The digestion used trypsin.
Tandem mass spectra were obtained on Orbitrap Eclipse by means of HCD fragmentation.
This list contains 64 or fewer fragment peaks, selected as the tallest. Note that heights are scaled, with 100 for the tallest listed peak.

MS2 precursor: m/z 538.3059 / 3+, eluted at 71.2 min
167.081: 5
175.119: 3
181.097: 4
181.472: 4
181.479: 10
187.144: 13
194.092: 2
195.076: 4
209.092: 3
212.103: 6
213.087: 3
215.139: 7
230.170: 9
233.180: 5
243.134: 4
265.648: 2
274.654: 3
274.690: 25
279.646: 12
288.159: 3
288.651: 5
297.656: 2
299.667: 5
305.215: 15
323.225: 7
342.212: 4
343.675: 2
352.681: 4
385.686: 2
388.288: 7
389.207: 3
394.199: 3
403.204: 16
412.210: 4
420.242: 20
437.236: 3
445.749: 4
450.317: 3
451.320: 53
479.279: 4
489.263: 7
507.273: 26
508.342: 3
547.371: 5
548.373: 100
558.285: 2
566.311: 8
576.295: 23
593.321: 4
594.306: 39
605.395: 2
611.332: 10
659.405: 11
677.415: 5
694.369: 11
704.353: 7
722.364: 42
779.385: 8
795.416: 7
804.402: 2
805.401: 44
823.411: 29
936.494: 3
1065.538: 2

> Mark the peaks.
451.320 y1, 548.373 y2, 274.690 y2++, 677.415 y3, 420.242 b1, 507.273 b2, 594.306 b3, 722.364 b4, 823.411 b5, 936.494 b6, 1065.538 b7, 659.405 y3-H2O, 489.263 b2-H2O, 576.295 b3-H2O, 704.353 b4-H2O, 805.401 b5-H2O, 479.279 a2, 566.311 a3, 694.369 a4, 795.416 a5, 187.144 internal-TL-CO, 215.139 internal-TL, 243.134 internal-LE, 305.215 whole tag

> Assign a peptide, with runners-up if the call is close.
[+304.2071]-DSSQTLEPK[+304.2071]
P(correct): 0.99

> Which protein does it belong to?
Synaptojanin-1 (Synj1, Q8CHC4, Mus musculus), residues 1095 to 1103.

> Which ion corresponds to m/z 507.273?
m/z 507.273 is assigned as b2, that is, the first 2 residues (DS), charge 1+.